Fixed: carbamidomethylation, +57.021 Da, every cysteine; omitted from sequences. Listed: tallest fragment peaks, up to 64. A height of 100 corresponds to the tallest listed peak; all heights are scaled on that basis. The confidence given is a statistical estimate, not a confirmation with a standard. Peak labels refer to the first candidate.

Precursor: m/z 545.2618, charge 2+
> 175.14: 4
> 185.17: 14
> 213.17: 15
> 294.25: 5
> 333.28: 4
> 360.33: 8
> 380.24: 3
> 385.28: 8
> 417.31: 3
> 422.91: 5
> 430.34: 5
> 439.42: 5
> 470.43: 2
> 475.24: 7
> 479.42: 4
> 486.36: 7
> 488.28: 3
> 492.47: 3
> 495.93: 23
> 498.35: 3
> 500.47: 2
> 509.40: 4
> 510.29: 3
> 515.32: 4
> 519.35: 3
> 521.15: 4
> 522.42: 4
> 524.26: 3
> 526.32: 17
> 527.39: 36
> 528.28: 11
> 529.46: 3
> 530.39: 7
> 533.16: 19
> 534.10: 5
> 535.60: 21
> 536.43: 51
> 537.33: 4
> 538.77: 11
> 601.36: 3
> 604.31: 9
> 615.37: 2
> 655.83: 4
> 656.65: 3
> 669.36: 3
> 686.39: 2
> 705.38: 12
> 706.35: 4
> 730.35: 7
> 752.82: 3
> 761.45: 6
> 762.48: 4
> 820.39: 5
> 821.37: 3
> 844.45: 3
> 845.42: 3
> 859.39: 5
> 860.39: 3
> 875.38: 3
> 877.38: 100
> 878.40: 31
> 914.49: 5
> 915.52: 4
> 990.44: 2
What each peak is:
ion	m/z
y1	175.14
y3	360.33
y4	475.24
y5	604.31
y6	705.38
y7	820.39
y8	877.38
y9	990.44
y9(2+)	495.93
b2	213.17
b4	385.28
b5	486.36
b6	615.37
b7	730.35
y8-H2O	859.39
a2	185.17
precursor-H2O(2+)	536.43
y6 M+1	706.35
y7 M+1	821.37
y8 M+1	878.40
Sequence: VLGDTEN(+0.98)GQR [confident, 99%]
Modified residues: deamidation on N7
Formula: C43H72N14O19
Calculated monoisotopic mass: 1088.5098 Da
Precursor mass error: -0.7 ppm
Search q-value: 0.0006
Measured neutral mass: 1088.509 Da

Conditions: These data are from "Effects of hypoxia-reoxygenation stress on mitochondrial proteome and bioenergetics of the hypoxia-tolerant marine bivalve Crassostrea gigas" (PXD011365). The sample is from Magallana gigas. Experimental condition: material: gill mitochondria; extract: phosphoprotein-enriched mitochondrial proteins. The enzyme used for digestion was trypsin. The data were collected using CID fragmentation. Fragment m/z values are accurate only to about 0.5.